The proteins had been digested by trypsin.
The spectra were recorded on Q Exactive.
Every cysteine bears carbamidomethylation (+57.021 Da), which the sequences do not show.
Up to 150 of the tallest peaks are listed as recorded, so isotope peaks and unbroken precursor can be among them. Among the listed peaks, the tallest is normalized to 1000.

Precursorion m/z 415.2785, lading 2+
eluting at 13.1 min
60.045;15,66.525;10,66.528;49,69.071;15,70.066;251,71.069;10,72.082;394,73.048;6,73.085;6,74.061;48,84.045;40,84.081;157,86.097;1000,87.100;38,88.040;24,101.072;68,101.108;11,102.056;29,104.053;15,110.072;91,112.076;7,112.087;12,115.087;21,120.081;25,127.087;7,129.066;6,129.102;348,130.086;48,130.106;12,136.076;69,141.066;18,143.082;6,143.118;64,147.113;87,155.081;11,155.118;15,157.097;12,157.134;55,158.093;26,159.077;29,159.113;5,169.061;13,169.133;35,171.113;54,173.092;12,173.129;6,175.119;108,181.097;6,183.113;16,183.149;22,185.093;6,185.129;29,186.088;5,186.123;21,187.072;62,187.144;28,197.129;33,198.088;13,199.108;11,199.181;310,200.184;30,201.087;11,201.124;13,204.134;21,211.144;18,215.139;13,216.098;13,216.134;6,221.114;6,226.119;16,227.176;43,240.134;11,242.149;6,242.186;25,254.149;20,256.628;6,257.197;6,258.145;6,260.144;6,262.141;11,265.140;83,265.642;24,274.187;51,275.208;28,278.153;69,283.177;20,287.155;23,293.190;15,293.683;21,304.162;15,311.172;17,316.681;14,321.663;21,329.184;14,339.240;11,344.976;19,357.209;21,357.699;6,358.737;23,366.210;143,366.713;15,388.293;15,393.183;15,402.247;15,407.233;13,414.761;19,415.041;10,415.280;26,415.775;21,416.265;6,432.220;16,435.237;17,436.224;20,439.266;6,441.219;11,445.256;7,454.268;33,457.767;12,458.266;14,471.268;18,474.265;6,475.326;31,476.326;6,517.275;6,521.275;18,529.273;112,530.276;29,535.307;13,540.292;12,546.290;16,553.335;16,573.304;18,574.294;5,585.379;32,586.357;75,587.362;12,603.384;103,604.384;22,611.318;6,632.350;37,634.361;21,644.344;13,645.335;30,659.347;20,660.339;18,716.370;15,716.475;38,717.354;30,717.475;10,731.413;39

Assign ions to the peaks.
147.113 y1 +K | 275.208 y2 +K | 388.293 y3 +L | 475.326 y4 +S | 603.384 y5 +Q | 716.475 y6 +I | 358.737 y6^2+ | 227.176 b2 +LI | 129.102 y1-H2O | 130.086 y1-NH3 | 257.197 y2-H2O | 585.379 y5-H2O | 586.357 y5-NH3 | 293.190 y5-H2O^2+ | 293.683 y5-NH3^2+ | 199.181 a2 | 415.280 p^2+ | 311.172 int(IQS-H2O) | 329.184 int(IQS) | 60.045 immonium S | 84.045 immonium Q-NH3 | 84.081 immonium K-NH3 | 86.097 immonium L/I | 101.072 immonium Q | 101.108 immonium K | 87.100 immonium L/I isotope | 130.106 y1-H2O isotope | 200.184 a2 isotope | 476.326 y4 isotope | 587.362 y5-NH3 isotope | 604.384 y5 isotope | 717.475 y6 isotope

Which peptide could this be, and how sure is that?
LIQSLKK [99%]
Likely also present: VPLKDMK/2 at m/z 415.74, with 197.129 b2 | 278.153 y2 | 393.183 y3 | 521.275 y4 | 553.335 b5 | 634.361 y5 | 731.413 y6